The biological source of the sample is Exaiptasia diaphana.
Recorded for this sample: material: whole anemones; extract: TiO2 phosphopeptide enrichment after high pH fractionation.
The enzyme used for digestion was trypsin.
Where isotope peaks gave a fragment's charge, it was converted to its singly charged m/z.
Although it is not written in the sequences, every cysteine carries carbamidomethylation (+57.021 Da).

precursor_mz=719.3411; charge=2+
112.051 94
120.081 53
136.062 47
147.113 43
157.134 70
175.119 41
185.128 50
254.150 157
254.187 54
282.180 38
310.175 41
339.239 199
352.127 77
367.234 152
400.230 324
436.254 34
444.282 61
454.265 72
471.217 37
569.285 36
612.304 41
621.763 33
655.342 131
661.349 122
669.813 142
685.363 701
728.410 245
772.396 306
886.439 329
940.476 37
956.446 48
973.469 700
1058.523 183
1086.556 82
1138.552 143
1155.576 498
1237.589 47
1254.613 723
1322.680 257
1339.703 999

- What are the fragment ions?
  y1 (175.12), y3 (400.23), y6 (685.36), y7 (772.40), y8 (886.44), y9 (973.47), y10 (1086.56), b2 (185.13), b3 (352.13), y9-NH3 (956.45), y11-H3PO4 (1155.58), b3-H3PO4 (254.15), b4-H3PO4 (367.23), b5-H3PO4 (454.27), b7-H3PO4 (655.34), b10-H3PO4 (940.48), a2 (157.13)

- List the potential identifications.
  {"ALS(+79.97)LSNSPSTPQR": "confident, 99%"}